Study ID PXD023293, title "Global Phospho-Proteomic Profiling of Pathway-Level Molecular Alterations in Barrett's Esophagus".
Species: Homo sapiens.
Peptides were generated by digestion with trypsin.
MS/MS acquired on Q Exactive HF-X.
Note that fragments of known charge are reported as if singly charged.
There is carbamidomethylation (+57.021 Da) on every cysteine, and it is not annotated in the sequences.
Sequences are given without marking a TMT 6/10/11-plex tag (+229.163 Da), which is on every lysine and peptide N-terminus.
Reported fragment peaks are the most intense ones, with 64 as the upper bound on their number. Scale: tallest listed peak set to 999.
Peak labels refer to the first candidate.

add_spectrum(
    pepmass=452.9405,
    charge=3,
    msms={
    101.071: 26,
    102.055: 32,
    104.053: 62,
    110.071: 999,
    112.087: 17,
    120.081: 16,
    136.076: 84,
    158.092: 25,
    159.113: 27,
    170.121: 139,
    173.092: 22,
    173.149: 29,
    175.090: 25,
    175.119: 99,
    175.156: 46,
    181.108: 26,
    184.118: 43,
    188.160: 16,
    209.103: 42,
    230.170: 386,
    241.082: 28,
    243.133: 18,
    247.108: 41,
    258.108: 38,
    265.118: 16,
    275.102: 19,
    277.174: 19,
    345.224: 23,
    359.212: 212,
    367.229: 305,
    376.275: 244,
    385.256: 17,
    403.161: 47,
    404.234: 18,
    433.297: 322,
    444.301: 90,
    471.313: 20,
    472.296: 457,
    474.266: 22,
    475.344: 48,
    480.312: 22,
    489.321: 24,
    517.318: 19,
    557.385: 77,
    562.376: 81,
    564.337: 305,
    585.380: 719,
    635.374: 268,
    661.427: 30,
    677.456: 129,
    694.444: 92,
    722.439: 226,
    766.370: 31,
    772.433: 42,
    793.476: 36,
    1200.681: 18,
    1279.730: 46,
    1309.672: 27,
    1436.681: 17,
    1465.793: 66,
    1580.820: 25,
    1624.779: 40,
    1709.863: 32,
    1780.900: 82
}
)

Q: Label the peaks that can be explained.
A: 376.28 is y1 +K; 433.30 is y2 +G; 564.34 is y3 +M; 635.37 is y4 +A; 772.43 is y5 +H; 359.21 is b1 +E; 472.30 is b2 +I; 585.38 is b3 +L; 722.44 is b4 +H; 793.48 is b5 +A; 444.30 is a2; 557.39 is a3; 694.44 is a4; 181.11 is internal HA-CO; 209.10 is internal HA; 102.06 is E immonium; 104.05 is M immonium; 110.07 is H immonium; 230.17 is intact tag

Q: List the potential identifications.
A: EILHAMGK
ID confidence: 99%

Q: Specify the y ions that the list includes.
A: y1, y2, y3, y4 and y5.

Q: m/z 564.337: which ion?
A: You are looking at y3 at m/z 564.337, which corresponds to the last 3 residues (MGK), charge 1+.

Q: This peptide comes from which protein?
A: Amine oxidase [flavin-containing] B (MAOB, P27338), residues 449 to 456.

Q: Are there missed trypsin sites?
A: No missed cleavages.